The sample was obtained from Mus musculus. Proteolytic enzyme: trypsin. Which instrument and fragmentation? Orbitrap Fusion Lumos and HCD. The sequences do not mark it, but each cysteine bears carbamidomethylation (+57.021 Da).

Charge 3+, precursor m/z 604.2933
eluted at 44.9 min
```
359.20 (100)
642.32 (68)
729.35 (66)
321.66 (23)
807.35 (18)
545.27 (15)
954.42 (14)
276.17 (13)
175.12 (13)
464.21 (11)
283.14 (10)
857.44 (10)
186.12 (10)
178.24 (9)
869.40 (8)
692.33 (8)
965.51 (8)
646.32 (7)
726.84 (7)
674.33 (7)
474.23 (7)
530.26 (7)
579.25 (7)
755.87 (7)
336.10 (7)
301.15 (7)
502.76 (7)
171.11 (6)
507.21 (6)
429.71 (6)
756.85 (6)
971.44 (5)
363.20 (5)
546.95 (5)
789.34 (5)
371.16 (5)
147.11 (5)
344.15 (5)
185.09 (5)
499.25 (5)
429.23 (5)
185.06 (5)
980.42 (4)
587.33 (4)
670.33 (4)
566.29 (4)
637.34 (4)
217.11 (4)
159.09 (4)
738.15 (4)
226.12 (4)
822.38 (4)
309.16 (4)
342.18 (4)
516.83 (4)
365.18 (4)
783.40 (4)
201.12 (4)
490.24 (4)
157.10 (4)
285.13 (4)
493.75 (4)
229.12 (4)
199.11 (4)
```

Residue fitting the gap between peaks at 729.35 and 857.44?
Peak-to-peak difference 128.09; matches lysine (K), residue mass 128.09.

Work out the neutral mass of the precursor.
The calculation (m/z − 1.00728) × 3 returns 1809.858 Da.

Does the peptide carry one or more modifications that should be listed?
No.

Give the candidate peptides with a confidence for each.
DGKYDLDFKSPADPSR
Probability correct: 99%

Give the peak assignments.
{"157.10": "internal SP-CO", "175.12": "y1", "185.09": "internal SP", "186.12": "internal GK", "201.12": "internal DL-CO", "229.12": "internal DL", "276.17": "internal FK", "283.14": "b3-H2O", "301.15": "b3", "321.66": "y6^2", "342.18": "y3-NH3", "344.15": "internal DLD", "359.20": "y3", "363.20": "internal FKS", "365.18": "y7^2", "371.16": "internal SPAD", "429.23": "y8^2", "464.21": "b4", "474.23": "y4", "493.75": "y9-H2O^2", "502.76": "y9^2", "545.27": "y5", "579.25": "b5", "642.32": "y6", "674.33": "y12^2", "692.33": "b6", "726.84": "b13^2", "729.35": "y7", "755.87": "y13^2", "789.34": "b7-H2O", "807.35": "b7", "857.44": "y8", "954.42": "b8"}

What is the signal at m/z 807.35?
Peak m/z 807.35 -> b7: the first 7 residues (DGKYDLD), charge 1+.

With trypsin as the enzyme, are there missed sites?
Number missed: 2, directly after K3 and K9.